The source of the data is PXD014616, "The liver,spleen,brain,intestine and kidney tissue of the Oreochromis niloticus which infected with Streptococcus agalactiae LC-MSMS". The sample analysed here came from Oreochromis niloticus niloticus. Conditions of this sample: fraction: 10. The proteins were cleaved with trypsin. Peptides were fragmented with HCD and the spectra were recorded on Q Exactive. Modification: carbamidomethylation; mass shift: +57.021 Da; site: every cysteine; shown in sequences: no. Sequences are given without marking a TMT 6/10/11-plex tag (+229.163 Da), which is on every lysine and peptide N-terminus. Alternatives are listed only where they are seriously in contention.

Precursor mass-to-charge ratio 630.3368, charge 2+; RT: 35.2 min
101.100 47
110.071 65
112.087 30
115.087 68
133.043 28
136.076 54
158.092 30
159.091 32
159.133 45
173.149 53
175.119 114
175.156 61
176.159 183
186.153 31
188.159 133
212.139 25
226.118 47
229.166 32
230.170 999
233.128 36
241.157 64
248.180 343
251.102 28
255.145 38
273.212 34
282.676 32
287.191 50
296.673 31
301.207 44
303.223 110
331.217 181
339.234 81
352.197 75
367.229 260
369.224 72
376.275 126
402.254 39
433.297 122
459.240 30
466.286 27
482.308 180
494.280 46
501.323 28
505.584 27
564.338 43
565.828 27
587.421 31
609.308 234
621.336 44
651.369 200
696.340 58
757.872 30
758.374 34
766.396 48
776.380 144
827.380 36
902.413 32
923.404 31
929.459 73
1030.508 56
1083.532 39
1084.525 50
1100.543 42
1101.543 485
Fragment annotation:
376.275: y1 +K
433.297: y2 +G
564.338: y3 +M
651.369: y4 +S
766.396: y5 +D
929.459: y6 +Y
331.217: b1 +T
494.280: b2 +Y
609.308: b3 +D
696.340: b4 +S
827.380: b5 +M
303.223: a1
466.286: a2
621.336: parent-H2O++
136.076: Y immonium
230.170: tag ion
Putative IDs:
  TYDSMGK, very strong
Precursor mass error: -3.4 ppm
Share of listed intensity explained: 41%
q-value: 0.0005
Source protein: Ependymin-1 (epd, I3J9F5)
Position in protein: 50-56
Organism: Oreochromis niloticus
Stretches of unproven order: none